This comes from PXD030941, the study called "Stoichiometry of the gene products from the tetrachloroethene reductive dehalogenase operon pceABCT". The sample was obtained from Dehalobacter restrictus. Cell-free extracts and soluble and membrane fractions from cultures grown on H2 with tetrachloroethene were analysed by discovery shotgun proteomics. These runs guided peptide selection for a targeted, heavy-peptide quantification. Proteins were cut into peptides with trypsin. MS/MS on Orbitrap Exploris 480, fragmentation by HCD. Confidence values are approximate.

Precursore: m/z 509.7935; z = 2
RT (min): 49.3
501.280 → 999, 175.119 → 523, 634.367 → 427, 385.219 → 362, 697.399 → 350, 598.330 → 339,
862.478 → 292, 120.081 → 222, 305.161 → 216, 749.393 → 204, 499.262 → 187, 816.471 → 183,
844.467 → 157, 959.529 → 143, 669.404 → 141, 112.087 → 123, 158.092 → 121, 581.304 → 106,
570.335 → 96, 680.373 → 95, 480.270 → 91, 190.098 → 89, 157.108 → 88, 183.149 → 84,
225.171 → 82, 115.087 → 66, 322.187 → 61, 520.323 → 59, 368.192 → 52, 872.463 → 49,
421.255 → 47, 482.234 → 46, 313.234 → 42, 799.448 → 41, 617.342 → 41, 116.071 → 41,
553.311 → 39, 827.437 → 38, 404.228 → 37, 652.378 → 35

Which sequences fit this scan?
RLDNVVFR - firm, 99%

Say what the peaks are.
m/z 175.119: y1 +R
m/z 322.187: y2 +F
m/z 421.255: y3 +V
m/z 520.323: y4 +V
m/z 634.367: y5 +N
m/z 749.393: y6 +D
m/z 862.478: y7 +L
m/z 385.219: b3 +RLD
m/z 499.262: b4 +N
m/z 598.330: b5 +V
m/z 697.399: b6 +V
m/z 844.467: b7 +F
m/z 157.108: y1-H2O
m/z 158.092: y1-NH3
m/z 305.161: y2-NH3
m/z 404.228: y3-NH3
m/z 617.342: y5-NH3
m/z 368.192: b3-NH3
m/z 482.234: b4-NH3
m/z 581.304: b5-NH3
m/z 680.373: b6-NH3
m/z 827.437: b7-NH3
m/z 570.335: a5
m/z 669.404: a6
m/z 816.471: a7
m/z 501.280: precursor-NH3²⁺
m/z 112.087: imm(R-NH3)
m/z 120.081: imm(F)